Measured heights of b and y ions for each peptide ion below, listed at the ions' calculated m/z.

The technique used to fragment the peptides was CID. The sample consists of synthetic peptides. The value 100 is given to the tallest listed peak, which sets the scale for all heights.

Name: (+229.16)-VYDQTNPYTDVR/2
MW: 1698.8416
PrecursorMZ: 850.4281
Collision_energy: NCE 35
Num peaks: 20
274.187 36 y2
329.239 11 b1
389.214 1 y3
492.302 7 b2
604.781 1 y10²⁺
607.329 78 b3
653.325 1 y5
735.387 7 b4
750.378 14 y6
864.421 5 y7
950.478 30 b6
965.469 7 y8
1047.531 2 b7
1093.527 57 y9
1208.554 9 y10
1210.594 7 b8
1311.642 3 b9
1371.618 27 y11
1426.669 100 b10
1525.737 8 b11

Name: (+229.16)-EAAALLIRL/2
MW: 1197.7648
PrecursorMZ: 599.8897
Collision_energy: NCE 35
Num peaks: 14
359.213 18 b1
420.787 11 y8²⁺
430.250 11 b2
501.287 11 b3
514.371 4 y4
534.342 100 b8²⁺
572.324 36 b4
627.455 4 y5
685.408 46 b5
698.492 11 y6
769.529 14 y7
798.492 50 b6
840.567 29 y8
911.576 14 b7

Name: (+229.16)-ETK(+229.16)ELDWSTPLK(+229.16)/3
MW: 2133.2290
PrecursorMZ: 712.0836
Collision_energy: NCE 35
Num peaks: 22
293.710 2 y3²⁺
359.213 2 b1
376.276 7 y1
409.263 2 b3²⁺
460.260 2 b2
473.784 9 b4²⁺
489.360 2 y2
530.326 5 b5²⁺
586.413 35 y3
587.840 100 b6²⁺
659.366 1 y9²⁺
680.879 14 b7²⁺
687.460 8 y4
724.395 13 b8²⁺
774.492 22 y5
837.995 1 y10²⁺
879.988 3 b11²⁺
888.519 6 y11²⁺
960.572 33 y6
1075.599 3 y7
1174.672 2 b6
1188.683 1 y8

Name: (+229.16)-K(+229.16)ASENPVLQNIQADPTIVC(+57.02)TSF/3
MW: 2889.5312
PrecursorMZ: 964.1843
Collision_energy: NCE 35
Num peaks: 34
354.166 1 y3
437.774 2 b4²⁺
494.795 7 b5²⁺
514.197 7 y4
543.321 5 b6²⁺
592.856 13 b7²⁺
613.265 12 y5
649.398 17 b8²⁺
713.427 29 b9²⁺
726.349 2 y6
745.497 2 b3
770.448 19 b10²⁺
827.397 48 y7
874.540 10 b4
891.020 32 b12²⁺
924.450 25 y8
926.538 83 b13²⁺
984.052 53 b14²⁺
988.583 2 b5
1032.578 2 b15²⁺
1039.476 22 y9
1083.102 11 b16²⁺
1110.514 11 y10
1139.644 100 b17²⁺
1184.704 1 b7
1189.178 72 b18²⁺
1238.572 15 y11
1269.193 13 b19²⁺
1297.788 2 b8
1319.717 7 b20²⁺
1351.656 2 y12
1465.699 4 y13
1593.758 2 y14
1706.842 1 y15

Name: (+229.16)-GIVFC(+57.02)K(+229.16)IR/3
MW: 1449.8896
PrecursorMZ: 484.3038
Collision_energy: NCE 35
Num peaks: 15
175.119 24 y1
287.192 10 b1
288.203 5 y2
400.276 26 b2
476.784 6 y5²⁺
499.344 46 b3
526.318 8 y6²⁺
582.354 100 b6²⁺
582.860 79 y7²⁺
638.896 77 b7²⁺
645.461 2 y3
646.413 59 b4
805.492 3 y4
806.443 4 b5
952.560 3 y5

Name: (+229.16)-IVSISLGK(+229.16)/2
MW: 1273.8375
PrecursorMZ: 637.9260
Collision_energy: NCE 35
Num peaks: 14
343.254 77 b1
376.276 20 y1
433.297 60 y2
442.323 60 b2
529.355 51 b3
546.381 27 y3
633.413 38 y4
642.439 8 b4
729.471 31 b5
746.497 28 y5
833.529 86 y6
842.555 15 b6
899.576 10 b7
932.598 100 y7

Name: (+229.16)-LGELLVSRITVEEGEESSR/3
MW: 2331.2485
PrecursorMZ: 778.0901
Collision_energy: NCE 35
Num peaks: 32
343.254 11 b1
349.183 22 y3
478.226 33 y4
529.318 33 b3
549.348 44 b8²⁺
605.890 11 b9²⁺
607.268 11 y5
642.402 44 b4
656.414 33 b10²⁺
664.290 56 y6
696.342 22 y12²⁺
705.948 22 b11²⁺
739.858 22 y13²⁺
755.486 78 b5
770.469 22 b12²⁺
793.332 44 y7
834.990 100 b13²⁺
845.934 11 y15²⁺
854.555 33 b6
863.501 33 b14²⁺
902.476 67 y16²⁺
922.375 33 y8
928.022 89 b15²⁺
941.587 11 b7
966.997 11 y17²⁺
992.544 78 b16²⁺
995.508 89 y18²⁺
1021.443 22 y9
1036.060 11 b17²⁺
1079.576 44 b18²⁺
1122.491 33 y10
1235.575 22 y11

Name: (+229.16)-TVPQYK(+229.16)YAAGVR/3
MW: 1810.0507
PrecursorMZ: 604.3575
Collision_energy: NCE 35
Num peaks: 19
175.119 4 y1
331.209 16 y3
402.246 9 y4
430.286 24 b2
473.283 5 y5
497.306 4 y7²⁺
578.837 8 y8²⁺
588.363 16 b6²⁺
636.346 6 y6
642.867 1 y9²⁺
655.398 8 b4
669.895 17 b7²⁺
691.393 100 y10²⁺
705.413 24 b8²⁺
740.927 48 y11²⁺
769.443 51 b10²⁺
818.461 29 b5
993.604 2 y7
1381.779 2 y10

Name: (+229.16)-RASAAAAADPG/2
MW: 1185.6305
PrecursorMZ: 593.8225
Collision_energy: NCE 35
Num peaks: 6
450.267 2 b8²⁺
507.780 100 b9²⁺
556.307 3 b10²⁺
572.267 5 y7
899.526 1 b8
1014.553 5 b9

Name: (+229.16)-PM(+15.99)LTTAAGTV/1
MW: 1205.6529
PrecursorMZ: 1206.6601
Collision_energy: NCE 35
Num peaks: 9
474.258 5 b2
587.342 14 b3
688.390 23 b4
789.438 34 b5
860.475 76 b6
880.444 1 y9
931.512 100 b7
988.534 43 b8
1089.581 73 b9

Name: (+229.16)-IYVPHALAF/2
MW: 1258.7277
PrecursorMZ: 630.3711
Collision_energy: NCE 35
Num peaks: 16
237.123 2 y2
343.254 2 b1
350.207 1 y3
420.252 27 b5²⁺
421.245 21 y4
455.771 60 b6²⁺
506.318 3 b2
512.313 71 b7²⁺
547.832 100 b8²⁺
558.303 1 y5
605.386 18 b3
655.356 6 y6
702.439 2 b4
754.425 1 y7
839.498 8 b5
910.535 3 b6

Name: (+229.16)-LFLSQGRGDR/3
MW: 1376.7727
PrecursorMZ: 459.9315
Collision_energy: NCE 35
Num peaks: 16
175.119 15 y1
280.649 1 y5²⁺
343.254 6 b1
344.678 2 y6²⁺
347.167 5 y3
388.194 3 y7²⁺
444.736 6 y8²⁺
490.323 17 b2
503.268 1 y4
516.314 4 b7²⁺
518.270 10 y9²⁺
560.290 7 y5
602.338 100 b9²⁺
603.407 26 b3
690.439 5 b4
818.497 1 b5

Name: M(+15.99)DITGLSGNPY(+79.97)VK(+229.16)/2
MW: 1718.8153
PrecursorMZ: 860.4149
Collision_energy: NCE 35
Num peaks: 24
376.276 38 y1
475.344 12 y2
477.201 6 b4
493.749 1 y6²⁺
534.223 2 b5
537.265 1 y7²⁺
593.807 2 y8²⁺
622.318 2 y9²⁺
647.307 13 b6
718.374 5 y3
729.384 9 y11²⁺
734.339 10 b7
786.897 6 y12²⁺
791.360 5 b8
815.427 100 y4
905.403 31 b9
929.469 12 y5
986.491 24 y6
1002.456 4 b10
1073.523 34 y7
1186.607 4 y8
1243.629 12 y9
1245.486 7 b11
1344.676 13 y10

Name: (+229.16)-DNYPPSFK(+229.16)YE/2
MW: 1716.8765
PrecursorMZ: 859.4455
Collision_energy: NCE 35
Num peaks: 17
345.197 13 b1
459.240 23 b2
548.797 5 y7²⁺
622.303 47 b3
668.382 8 y3
704.387 29 b8²⁺
719.356 8 b4
785.919 49 b9²⁺
815.450 7 y4
816.409 3 b5
902.482 6 y5
903.441 5 b6
999.535 19 y6
1050.509 4 b7
1096.588 100 y7
1259.651 10 y8
1373.694 13 y9